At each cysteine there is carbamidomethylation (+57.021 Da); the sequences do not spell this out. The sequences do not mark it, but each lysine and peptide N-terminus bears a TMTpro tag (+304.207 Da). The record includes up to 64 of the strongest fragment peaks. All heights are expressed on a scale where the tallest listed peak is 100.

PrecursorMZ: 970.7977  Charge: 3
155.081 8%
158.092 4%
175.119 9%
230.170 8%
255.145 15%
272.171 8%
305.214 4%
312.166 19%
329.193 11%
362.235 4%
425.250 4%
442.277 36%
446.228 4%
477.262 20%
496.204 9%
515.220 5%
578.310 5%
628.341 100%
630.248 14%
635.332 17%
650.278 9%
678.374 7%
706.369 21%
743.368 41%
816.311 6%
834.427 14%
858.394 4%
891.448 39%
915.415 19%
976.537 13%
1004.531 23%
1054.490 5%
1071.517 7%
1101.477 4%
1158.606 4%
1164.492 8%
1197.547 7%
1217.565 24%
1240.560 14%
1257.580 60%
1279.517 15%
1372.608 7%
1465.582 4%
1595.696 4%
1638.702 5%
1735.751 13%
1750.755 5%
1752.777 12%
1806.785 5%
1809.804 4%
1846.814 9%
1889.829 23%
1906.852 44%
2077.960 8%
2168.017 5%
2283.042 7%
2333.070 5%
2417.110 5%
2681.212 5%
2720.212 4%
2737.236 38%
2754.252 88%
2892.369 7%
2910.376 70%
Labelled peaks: 175.119: y1, 272.171: y2, 329.193: y3, 442.277: y4, 628.341: y6, 743.368: y7, 858.394: y8, 915.415: y9, 1071.517: y10, 1257.580: y12, 1372.608: y13, 1752.777: y17, 1809.804: y18, 1906.852: y19, 2333.070: y24, 1217.565: y25^2, 362.235: b1, 477.262: b2, 578.310: b3, 635.332: b4, 706.369: b5, 834.427: b6, 891.448: b7, 1004.531: b8, 1158.606: b10, 2168.017: b20, 2283.042: b21, 158.092: y1-NH3, 255.145: y2-NH3, 312.166: y3-NH3, 425.250: y4-NH3, 1054.490: y10-NH3, 1240.560: y12-NH3, 1638.702: y16-NH3, 1735.751: y17-NH3, 1889.829: y19-NH3, 2417.110: y25-NH3, 678.374: a5, 976.537: a8, 2910.376: precursor, 155.081: int. PG, 496.204: int. PPGED, 305.214: whole tag
Putative IDs:
  GDTGAQGLPGPPGEDGERGDDGEIGPR	99%
Modified residues: only the fixed ones | Chemical formula: C113[13C]7H189N35[15N]2O47 | Calculated mass: 2909.3712 Da | Precursor mass error: +0.0 ppm | Bond coverage: 21 of 26 | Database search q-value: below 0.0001 | Protein: Collagen alpha-2(XI) chain (Col11a2, Q64739) | Measured neutral mass: 2909.371 Da | Order not shown by the fragments: P11-E14, G16-E17, G22-E23

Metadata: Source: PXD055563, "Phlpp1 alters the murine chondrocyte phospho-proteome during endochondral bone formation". organism=Mus musculus. Sample conditions: material: chondrocytes; extract: total protein (unenriched); fraction: 06. The proteins underwent trypsin digestion. The instrument was Orbitrap Fusion Lumos.